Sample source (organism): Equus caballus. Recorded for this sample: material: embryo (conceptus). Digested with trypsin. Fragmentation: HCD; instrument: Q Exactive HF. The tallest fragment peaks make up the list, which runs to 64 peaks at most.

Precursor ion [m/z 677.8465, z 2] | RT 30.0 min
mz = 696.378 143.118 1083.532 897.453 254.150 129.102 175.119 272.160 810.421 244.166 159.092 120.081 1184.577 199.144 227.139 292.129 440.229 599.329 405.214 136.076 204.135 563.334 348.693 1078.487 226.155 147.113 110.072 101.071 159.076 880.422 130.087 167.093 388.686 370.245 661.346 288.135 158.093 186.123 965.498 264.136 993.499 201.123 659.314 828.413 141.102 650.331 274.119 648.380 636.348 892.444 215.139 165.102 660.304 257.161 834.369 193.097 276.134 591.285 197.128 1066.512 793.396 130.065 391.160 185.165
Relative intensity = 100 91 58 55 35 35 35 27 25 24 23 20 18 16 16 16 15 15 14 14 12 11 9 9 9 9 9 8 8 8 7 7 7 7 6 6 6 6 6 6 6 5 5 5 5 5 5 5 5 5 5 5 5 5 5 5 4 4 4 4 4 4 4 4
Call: (cam)-ITWSNPPAQGAR [probable, 85%]
Modified residues: carbamidomethylation on the N-terminus
Chemical formula: C59H91N19O18
Mass error: -0.4 ppm
Matched intensity: 63%
Bonds covered: 7 of 11
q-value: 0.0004
Precursor neutral mass: 1353.678 Da
Fragment annotation: 101.071 = Imm-Q | 143.118 = a1 | 158.093 = y1-17 | 159.092 = Imm-W | 175.119 = y1 | 244.166 = a2 | 254.150 = b2-18 | 272.160 = b2 | 274.119 = internal-WS | 288.135 = internal-TW | 348.693 = y7^2 | 440.229 = b3-18 | 599.329 = y6 | 659.314 = b5 | 696.378 = y7 | 793.396 = y8-17 | 810.421 = y8 | 880.422 = y9-17 | 897.453 = y9 | 1066.512 = y10-17 | 1083.532 = y10 | 1184.577 = y11